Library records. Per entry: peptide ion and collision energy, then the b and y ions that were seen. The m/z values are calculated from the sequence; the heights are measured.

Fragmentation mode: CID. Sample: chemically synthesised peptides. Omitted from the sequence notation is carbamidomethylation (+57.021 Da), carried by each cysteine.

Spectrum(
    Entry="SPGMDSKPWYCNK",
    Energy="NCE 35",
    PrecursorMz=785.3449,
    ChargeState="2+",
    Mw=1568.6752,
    masses=[242.11, 261.16, 352.16, 373.15, 421.19, 434.19, 488.18, 498.24, 541.76, 575.21, 575.26, 584.25, 599.27, 655.27, 664.79, 693.30, 703.31, 712.29, 741.83, 770.33, 800.36, 867.38, 986.44, 995.48, 1082.51, 1149.50, 1197.54, 1309.53, 1328.58, 1385.60, 1423.58, 1482.65],
    heights=[4, 4, 1, 3, 12, 1, 24, 2, 6, 10, 10, 18, 3, 4, 13, 38, 100, 9, 33, 10, 1, 95, 9, 10, 39, 13, 14, 9, 5, 8, 3, 1],
    ion=["b3", "y2", "b7++", "b4", "y3", "y6++", "b5", "y7++", "y8++", "b6", "b10++", "y4", "y9++", "b11++", "y10++", "y11++", "b7", "b12++", "y12++", "y5", "b8", "y6", "b9", "y7", "y8", "b10", "y9", "b11", "y10", "y11", "b12", "y12"]
)

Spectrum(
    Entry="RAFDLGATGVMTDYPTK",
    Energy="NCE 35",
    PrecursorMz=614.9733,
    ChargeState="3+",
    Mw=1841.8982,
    masses=[188.11, 228.15, 248.16, 302.17, 312.16, 345.21, 362.68, 366.20, 375.21, 416.72, 428.20, 445.23, 477.73, 490.24, 494.76, 506.24, 508.28, 556.77, 560.28, 592.29, 603.32, 620.80, 623.30, 660.35, 668.32, 677.34, 724.35, 731.38, 734.85, 749.85, 808.39, 832.43, 843.91, 848.90, 855.39, 889.45, 954.46, 988.52, 1011.48, 1112.53, 1119.56, 1183.57, 1335.64],
    heights=[1, 1, 3, 1, 1, 46, 3, 4, 2, 24, 20, 13, 6, 6, 100, 13, 47, 17, 74, 6, 61, 1, 27, 10, 61, 3, 66, 25, 11, 73, 4, 12, 2, 14, 91, 32, 13, 23, 12, 2, 1, 1, 1],
    ion=["b3++", "b2", "y2", "b5++", "y5++", "y3", "y6++", "b7++", "b3", "b8++", "y7++", "b9++", "y8++", "b4", "b10++", "y9++", "y4", "y10++", "b11++", "y11++", "b5", "y12++", "y5", "b6", "b13++", "y13++", "y6", "b7", "y14++", "b14++", "y15++", "b8", "y16++", "b16++", "y7", "b9", "y8", "b10", "y9", "y10", "b11", "y11", "b13"]
)

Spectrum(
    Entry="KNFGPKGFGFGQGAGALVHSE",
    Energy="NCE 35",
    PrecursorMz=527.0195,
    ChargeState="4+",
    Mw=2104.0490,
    masses=[148.06, 186.58, 195.61, 224.12, 235.09, 236.11, 243.15, 292.66, 292.83, 328.17, 336.70, 360.86, 372.15, 390.21, 392.20, 438.74, 447.24, 467.25, 471.22, 484.74, 507.92, 513.25, 540.78, 544.29, 553.61, 569.30, 572.62, 578.64, 584.30, 615.30, 621.64, 633.32, 653.34, 655.34, 659.66, 661.84, 672.38, 688.83, 697.35, 712.36, 717.34, 725.86, 729.40, 761.38, 781.39, 783.40, 817.93, 840.42, 858.43, 867.46, 876.47, 933.49, 968.48, 979.51, 1025.50, 1080.56, 1137.58, 1172.57, 1265.64, 1393.70],
    heights=[1, 1, 1, 1, 5, 1, 1, 8, 8, 3, 1, 1, 13, 1, 6, 1, 1, 2, 64, 44, 19, 3, 6, 1, 1, 5, 1, 13, 35, 3, 3, 16, 27, 13, 4, 55, 2, 3, 32, 64, 10, 56, 1, 100, 1, 4, 13, 8, 1, 1, 1, 1, 1, 1, 1, 1, 1, 1, 1, 1],
    ion=["y1", "y3++", "b3++", "b4++", "y2", "y4++", "b2", "y5++", "b8+++", "y6++", "b6++", "b10+++", "y3", "b3", "y8++", "b8++", "b4", "b9++", "y4", "y10++", "b16+++", "y11++", "b10++", "b5", "y17+++", "b11++", "y18+++", "b18+++", "y5", "y13++", "y19+++", "b12++", "b20+++", "y6", "y20+++", "b13++", "b6", "y14++", "b14++", "y7", "y15++", "b15++", "b7", "b16++", "y16++", "y8", "b17++", "y9", "y18++", "b18++", "b8", "b9", "y10", "b20++", "y11", "b10", "b11", "y12", "b12", "b14"]
)